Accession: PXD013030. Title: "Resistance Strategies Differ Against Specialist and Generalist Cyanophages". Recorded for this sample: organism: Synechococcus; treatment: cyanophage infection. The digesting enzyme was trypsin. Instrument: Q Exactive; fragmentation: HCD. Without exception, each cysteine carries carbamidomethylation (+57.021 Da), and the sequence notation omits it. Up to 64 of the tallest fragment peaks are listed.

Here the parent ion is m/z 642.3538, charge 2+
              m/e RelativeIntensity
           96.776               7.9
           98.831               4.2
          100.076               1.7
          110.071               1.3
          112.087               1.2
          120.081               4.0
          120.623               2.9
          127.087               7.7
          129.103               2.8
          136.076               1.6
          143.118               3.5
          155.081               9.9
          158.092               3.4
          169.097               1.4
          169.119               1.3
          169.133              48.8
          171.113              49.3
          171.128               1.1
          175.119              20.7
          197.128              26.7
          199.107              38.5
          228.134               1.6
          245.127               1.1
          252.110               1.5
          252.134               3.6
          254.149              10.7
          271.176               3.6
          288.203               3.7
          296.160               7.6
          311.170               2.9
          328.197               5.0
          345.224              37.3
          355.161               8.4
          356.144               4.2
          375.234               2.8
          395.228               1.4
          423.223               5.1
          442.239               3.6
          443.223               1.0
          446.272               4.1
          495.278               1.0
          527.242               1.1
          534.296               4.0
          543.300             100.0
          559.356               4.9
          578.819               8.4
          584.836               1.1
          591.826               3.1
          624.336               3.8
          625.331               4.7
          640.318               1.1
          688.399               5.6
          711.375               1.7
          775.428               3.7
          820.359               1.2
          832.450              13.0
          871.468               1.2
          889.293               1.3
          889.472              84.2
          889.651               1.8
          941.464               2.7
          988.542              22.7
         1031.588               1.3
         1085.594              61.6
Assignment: [Delta:H(2)C(2)]-TAPVGGSELASLR
Match probability: 80%
Peaks accounted for:
100.076: a1
112.087: immonium R-NH3
158.092: y1-NH3
169.097: AP internal
169.133: PV-CO internal
171.113: a2
175.119: y1
197.128: PV internal
199.107: b2
254.149: PVG internal
271.176: y2-NH3
288.203: y2
296.160: b3
311.170: PVGG internal
375.234: y3
395.228: b4
446.272: y4
527.242: PVGGSE internal
534.296: y11-H2O++
543.300: y11++
559.356: y5
578.819: y12++
688.399: y6
775.428: y7
832.450: y8
871.468: y9-H2O
889.472: y9
988.542: y10
1085.594: y11